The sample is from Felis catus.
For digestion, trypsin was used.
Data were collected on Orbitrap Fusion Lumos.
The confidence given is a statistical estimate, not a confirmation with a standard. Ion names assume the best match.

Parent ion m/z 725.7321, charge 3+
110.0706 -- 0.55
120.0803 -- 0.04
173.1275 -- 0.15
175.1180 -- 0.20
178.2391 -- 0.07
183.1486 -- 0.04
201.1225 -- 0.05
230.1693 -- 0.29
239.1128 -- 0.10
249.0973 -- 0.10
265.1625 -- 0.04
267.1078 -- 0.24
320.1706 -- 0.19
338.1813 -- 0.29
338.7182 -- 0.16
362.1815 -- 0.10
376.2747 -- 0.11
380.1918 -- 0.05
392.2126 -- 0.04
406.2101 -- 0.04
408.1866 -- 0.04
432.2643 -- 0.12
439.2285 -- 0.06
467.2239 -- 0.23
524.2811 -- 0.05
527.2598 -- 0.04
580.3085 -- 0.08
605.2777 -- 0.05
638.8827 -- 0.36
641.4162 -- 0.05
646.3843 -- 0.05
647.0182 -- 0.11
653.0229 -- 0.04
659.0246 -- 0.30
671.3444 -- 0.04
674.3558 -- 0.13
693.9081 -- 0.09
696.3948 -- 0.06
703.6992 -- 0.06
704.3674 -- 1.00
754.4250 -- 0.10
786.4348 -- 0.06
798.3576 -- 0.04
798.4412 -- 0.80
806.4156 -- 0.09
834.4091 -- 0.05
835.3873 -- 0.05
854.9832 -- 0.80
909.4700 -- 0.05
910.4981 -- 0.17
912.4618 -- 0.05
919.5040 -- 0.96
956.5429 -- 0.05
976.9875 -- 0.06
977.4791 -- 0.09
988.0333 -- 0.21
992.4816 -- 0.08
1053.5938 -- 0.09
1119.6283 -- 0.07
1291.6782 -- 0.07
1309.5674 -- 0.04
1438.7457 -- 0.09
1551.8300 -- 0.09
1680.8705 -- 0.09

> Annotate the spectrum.
y8	919.5040
y13²⁺	854.9832
y12²⁺	798.4412
imm H	110.0706
y9²⁺	638.8827
y15³⁺	659.0246
b3	338.1813
whole tag	230.1693
internal HE	267.1078
b4	467.2239
y15²⁺	988.0333
y1	175.1180
b3-H2O	320.1706
y14-H2O²⁺	910.4981
a2	173.1275
internal HE-CO	239.1128
internal LHE-H2O	362.1815
internal HE-H2O	249.0973
y7	806.4156
b5	580.3085
y10²⁺	696.3948
a4	439.2285
y6	646.3843
b2	201.1225
internal LHE	380.1918
internal HELF	527.2598
imm F	120.0803

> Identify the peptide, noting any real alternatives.
1. SLHELFGDK(tmt)LC(cam)TVASLR	99%